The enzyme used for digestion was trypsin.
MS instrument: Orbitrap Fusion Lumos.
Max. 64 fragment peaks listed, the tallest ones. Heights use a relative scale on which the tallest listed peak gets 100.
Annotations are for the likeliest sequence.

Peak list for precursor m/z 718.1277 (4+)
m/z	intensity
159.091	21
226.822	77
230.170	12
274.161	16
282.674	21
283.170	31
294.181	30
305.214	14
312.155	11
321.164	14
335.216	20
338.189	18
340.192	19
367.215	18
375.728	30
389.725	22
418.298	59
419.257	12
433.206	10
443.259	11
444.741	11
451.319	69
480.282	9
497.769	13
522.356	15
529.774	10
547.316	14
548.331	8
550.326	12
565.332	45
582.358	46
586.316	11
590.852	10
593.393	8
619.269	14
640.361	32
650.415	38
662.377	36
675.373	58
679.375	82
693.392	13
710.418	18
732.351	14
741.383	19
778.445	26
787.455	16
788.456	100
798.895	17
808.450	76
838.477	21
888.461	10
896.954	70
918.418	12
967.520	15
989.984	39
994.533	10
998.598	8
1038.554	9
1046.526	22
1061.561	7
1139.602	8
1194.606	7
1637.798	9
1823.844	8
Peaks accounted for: b3 at 679.375 | y13++ at 896.954 | b1 at 418.298 | b2 at 565.332 | y15++ at 989.984 | b4 at 778.445 | y16++ at 1046.526 | y10++ at 741.383 | y11++ at 798.895 | b2-H2O at 547.316 | whole tag at 305.214 | y5 at 619.269 | y6 at 732.351 | y8 at 918.418 | int. PVD at 312.155 | y3 at 433.206
Proposed sequence: [TMTpro]-IM[Oxidation]NVLGEPVDMK[TMTpro]GEIGEEER
ID confidence: 99%
Could also be: none found
Elemental formula: C110[13C]14H207N27[15N]4O41S2
Monoisotopic mass: 2868.4858 Da
Precursor error: -1.4 ppm
Share of listed intensity explained: 30%
Backbone bonds with an ion: 12 of 19
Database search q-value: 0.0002
Precursor neutral mass: 2868.482 Da
Residues whose order the peaks leave open: G6-E7, P8-V9, M11-K12, G13-E14, G16-E17, E18-R20
Probably mixed in: [TMTpro]-NQQLPLTVSYVGQTAEGAQMK[TMTpro] (4+), giving y1 at 451.319 | y2 at 582.358 | b3 at 675.373 | y3 at 710.418 | b4 at 788.456 | y5 at 838.477 | y6 at 967.520 | b6 at 998.598 | y7 at 1038.554 | y8 at 1139.602